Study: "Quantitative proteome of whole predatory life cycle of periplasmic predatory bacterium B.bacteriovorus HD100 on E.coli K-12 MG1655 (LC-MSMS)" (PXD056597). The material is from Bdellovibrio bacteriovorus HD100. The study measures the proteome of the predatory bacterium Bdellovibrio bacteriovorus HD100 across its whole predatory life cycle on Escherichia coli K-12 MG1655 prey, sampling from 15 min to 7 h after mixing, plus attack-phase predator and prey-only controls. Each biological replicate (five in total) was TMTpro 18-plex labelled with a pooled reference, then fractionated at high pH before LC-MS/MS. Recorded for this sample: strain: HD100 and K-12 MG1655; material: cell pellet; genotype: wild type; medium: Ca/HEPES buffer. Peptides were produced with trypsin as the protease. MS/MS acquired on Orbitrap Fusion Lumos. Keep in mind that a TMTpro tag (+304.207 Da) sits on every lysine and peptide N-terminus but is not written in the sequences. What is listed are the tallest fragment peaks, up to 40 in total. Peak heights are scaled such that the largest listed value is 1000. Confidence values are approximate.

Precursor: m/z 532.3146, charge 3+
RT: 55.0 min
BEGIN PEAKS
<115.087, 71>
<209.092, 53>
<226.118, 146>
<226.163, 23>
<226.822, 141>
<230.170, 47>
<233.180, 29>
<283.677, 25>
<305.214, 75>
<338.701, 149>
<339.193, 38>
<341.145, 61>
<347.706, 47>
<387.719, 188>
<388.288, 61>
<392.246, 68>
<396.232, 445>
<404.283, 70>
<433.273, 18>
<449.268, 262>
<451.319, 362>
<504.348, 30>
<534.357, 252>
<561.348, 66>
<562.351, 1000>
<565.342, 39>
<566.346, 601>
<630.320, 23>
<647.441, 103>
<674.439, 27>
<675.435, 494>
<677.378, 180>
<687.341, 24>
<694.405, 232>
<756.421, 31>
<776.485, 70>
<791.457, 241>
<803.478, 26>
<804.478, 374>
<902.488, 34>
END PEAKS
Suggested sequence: SGLIEPQDK (high, 99%)
Modifications: only the fixed ones
Molecular formula: C58[13C]14H121N13[15N]4O22
Calculated monoisotopic mass: 1593.9223 Da
Mass error: -0.2 ppm
Explained intensity: 88%
Bond coverage: 8 of 8
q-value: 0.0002
From protein: Tail-specific protease (prc, Q6MP94)
Order not shown by the fragments: none
Labelled peaks:
BEGIN PEAKS
<115.087, 71> = ?
<209.092, 53> = ?
<226.118, 146> = int(PQ)
<226.163, 23> = y1²⁺
<226.822, 141> = ?
<230.170, 47> = ?
<233.180, 29> = ?
<283.677, 25> = y2²⁺
<305.214, 75> = cleaved tag
<338.701, 149> = y3-H2O²⁺
<339.193, 38> = y3-NH3²⁺
<341.145, 61> = int(PQD)
<347.706, 47> = y3²⁺
<387.719, 188> = y4-NH3²⁺
<388.288, 61> = ?
<392.246, 68> = b1
<396.232, 445> = y4²⁺
<404.283, 70> = ?
<433.273, 18> = ?
<449.268, 262> = b2
<451.319, 362> = y1
<504.348, 30> = ?
<534.357, 252> = a3
<561.348, 66> = ?
<562.351, 1000> = b3
<565.342, 39> = ?
<566.346, 601> = y2
<630.320, 23> = ?
<647.441, 103> = a4
<674.439, 27> = ?
<675.435, 494> = b4
<677.378, 180> = y3-NH3
<687.341, 24> = ?
<694.405, 232> = y3
<756.421, 31> = ?
<776.485, 70> = a5
<791.457, 241> = y4
<803.478, 26> = ?
<804.478, 374> = b5
<902.488, 34> = y5-H2O
END PEAKS